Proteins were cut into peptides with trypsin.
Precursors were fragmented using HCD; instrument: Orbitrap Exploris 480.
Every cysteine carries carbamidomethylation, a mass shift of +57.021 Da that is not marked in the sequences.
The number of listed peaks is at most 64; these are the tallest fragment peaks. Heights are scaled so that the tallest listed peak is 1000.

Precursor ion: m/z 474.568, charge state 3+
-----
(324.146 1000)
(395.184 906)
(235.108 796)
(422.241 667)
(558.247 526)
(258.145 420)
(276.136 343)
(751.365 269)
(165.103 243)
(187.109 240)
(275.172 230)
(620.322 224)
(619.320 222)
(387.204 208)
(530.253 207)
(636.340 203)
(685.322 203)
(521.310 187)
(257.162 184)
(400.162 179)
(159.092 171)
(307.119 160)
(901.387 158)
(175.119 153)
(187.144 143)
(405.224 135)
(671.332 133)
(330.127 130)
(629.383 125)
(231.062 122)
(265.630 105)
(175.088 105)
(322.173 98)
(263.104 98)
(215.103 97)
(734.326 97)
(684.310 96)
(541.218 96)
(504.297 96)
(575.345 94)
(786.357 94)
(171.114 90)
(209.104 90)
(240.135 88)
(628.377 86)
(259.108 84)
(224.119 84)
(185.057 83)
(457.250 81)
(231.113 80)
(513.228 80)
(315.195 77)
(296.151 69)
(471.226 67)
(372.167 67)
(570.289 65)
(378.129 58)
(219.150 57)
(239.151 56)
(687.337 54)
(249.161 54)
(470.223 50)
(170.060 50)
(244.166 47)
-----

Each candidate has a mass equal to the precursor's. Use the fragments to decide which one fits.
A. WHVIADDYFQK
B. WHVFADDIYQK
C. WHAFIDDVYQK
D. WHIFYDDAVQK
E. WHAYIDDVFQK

The answer is E. The b and y ion matches total 3 for A, 3 for B, 3 for C, 2 for D and 11 for E.

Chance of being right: 99%
Labelled peaks: 324.15: b(2), 395.18: b(3), 235.11: AY internal, 422.24: y(3), 558.25: b(4), 258.15: y(2)-NH3, 276.14: FQ internal, 751.37: y(6), 187.11: DV-CO internal, 275.17: y(2), 530.25: a(4), 636.34: y(5), 521.31: y(4), 257.16: y(2)-H2O, 159.09: imm W, 901.39: b(7), 671.33: b(5), 231.06: DD internal, 215.10: DV internal, 786.36: b(6), 209.10: HA internal, 296.15: a(2), 372.17: HAY internal